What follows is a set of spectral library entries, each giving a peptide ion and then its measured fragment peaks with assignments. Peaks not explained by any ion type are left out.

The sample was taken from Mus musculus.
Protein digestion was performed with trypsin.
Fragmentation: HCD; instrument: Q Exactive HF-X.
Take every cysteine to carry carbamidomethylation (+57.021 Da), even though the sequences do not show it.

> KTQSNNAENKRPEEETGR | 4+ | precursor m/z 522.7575
175.119(0.364) y1
212.139(0.059) b2-H2O
230.150(0.062) b2
328.657(0.060) b6-NH3 2+
333.190(0.177) y3
337.168(0.183) b6 2+
462.237(0.098) y4
472.566(0.106) y12 3+
478.240(0.059) y8-H2O 2+
487.240(0.084) y8 2+
518.502(0.528) prec-NH3 4+
518.751(0.297) prec-NH3 4+ isotope
549.271(0.081) b10-H2O 2+
551.289(0.300) y9 2+
559.294(0.160) b5
577.609(0.084) y15 3+
608.307(0.955) y10 2+
620.302(0.218) y16 3+
653.982(0.233) y17 3+
656.303(0.091) b6-NH3
663.823(0.299) y11-H2O 2+
672.830(1.000) y11 2+
708.349(0.413) y12 2+
765.369(0.173) y13 2+
817.376(0.279) y7
822.385(0.105) y14 2+
857.398(0.080) y15-NH3 2+
865.910(0.550) y15 2+
Certainty: confident, 99%

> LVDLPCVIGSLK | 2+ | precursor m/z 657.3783
129.102(0.179) y1-H2O
130.086(0.037) y1-NH3
133.043(0.029) imm(C(cam))
143.118(0.056) int. IG-CO
147.113(0.072) y1
171.113(0.045) int. IG
173.129(0.067) int. SL-CO
185.165(0.807) a2
201.124(0.155) int. SL
213.160(0.402) b2
229.118(0.050) int. DL
230.098(0.030) int. PC-CO
258.090(0.115) int. PC
328.187(1.000) b3
347.228(0.034) y3
357.159(0.175) int. PCV
404.250(0.195) y4
437.247(0.222) y8 2+
470.243(0.100) int. LPCV
493.792(0.037) y9 2+
517.334(0.168) y5
527.262(0.028) int. PCVIG
614.295(0.044) int. PCVIGS
616.403(0.077) y6
776.434(0.088) y7
779.407(0.026) b7-H2O
855.470(0.057) y8-H2O
873.486(0.902) y8
986.571(0.112) y9
1101.597(0.383) y10
1200.674(0.030) y11
Certainty: confident, 99%